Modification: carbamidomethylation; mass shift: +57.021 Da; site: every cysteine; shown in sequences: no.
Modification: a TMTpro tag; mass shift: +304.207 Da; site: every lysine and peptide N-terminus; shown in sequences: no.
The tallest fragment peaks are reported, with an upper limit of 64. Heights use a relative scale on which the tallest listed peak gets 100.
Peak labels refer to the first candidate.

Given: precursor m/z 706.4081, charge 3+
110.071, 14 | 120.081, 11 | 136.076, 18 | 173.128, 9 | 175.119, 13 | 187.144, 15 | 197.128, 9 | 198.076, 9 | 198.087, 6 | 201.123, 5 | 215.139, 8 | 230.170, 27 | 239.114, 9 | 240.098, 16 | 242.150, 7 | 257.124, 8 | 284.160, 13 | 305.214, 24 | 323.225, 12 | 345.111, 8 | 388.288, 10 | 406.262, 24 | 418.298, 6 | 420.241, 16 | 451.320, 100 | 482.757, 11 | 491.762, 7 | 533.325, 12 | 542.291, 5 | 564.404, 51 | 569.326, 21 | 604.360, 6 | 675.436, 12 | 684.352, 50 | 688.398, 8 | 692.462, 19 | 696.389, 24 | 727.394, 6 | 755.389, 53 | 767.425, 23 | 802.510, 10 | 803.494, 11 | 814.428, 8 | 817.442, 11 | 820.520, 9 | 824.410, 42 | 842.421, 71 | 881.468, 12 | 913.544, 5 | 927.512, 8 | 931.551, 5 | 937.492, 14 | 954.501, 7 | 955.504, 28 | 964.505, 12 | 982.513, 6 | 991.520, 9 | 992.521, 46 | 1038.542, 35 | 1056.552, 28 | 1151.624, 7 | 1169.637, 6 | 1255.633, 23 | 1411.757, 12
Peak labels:
136.076	imm(Y)
173.128	internal-SI-CO
187.144	internal-IT-CO
197.128	internal-IT-H2O
201.123	internal-SI
215.139	internal-IT
242.150	internal-LQ
257.124	internal-QQ
305.214	intact tag
406.262	b1
451.320	y1
564.404	y2
569.326	b2
675.436	y3-NH3
684.352	b3
692.462	y3
727.394	a4
755.389	b4
802.510	y4-H2O
803.494	y4-NH3
814.428	a5
820.520	y4
824.410	b5-H2O
842.421	b5
927.512	a6
931.551	y5-NH3
937.492	b6-H2O
955.504	b6
1038.542	b7-H2O
1056.552	b7
1151.624	b8-H2O
1169.637	b8
Proposed sequence: TYN[Deamidated]ASITLQQQLK (99%)
Molecular formula: C82[13C]14H159N19[15N]4O29
Monoisotopic mass: 2116.2025 Da
Explained intensity: 64%
Backbone bonds with an ion: 12 of 12
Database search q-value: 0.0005

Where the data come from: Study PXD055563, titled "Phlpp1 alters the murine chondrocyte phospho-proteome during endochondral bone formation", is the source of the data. This one is from Mus musculus. Conditions of this sample: material: chondrocytes; extract: total protein (unenriched); fraction: 08. The digesting enzyme was trypsin. Acquired on Orbitrap Fusion Lumos.